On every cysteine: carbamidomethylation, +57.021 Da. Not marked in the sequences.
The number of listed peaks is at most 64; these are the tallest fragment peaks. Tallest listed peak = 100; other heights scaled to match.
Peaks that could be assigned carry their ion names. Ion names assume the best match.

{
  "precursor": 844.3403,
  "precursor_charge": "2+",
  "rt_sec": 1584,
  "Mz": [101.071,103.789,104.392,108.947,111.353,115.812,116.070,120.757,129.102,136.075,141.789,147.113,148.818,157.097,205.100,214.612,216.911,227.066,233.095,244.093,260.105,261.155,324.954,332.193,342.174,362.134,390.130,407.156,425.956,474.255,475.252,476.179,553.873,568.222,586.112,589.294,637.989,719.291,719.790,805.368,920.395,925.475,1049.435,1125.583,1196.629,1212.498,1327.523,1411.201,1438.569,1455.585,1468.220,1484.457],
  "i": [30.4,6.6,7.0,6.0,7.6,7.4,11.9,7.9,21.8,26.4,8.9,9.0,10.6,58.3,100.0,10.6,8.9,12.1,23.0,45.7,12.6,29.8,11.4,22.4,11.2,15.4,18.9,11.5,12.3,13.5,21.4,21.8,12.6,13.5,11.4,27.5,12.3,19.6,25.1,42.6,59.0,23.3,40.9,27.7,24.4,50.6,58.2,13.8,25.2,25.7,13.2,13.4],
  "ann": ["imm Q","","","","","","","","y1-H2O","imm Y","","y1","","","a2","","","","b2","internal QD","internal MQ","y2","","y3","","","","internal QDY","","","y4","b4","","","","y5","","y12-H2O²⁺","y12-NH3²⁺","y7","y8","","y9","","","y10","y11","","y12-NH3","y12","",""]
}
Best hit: TMQDYEDSENE[+14.0157]ANK
Match confidence: 90%
Modifications: methylation on E11 | Formula: C67H102N18O31S | Explained intensity: 65% | Cleavages seen: 11 of 13 | Residues whose order the peaks leave open: T1-M2, S8-E9

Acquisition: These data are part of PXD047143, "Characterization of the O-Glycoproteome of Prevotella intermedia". The material is from Prevotella intermedia ATCC 25611 = DSM 20706. Sample details: strain: ATCC 25611. The proteins underwent trypsin digestion. Acquisition was done on Orbitrap Fusion Lumos.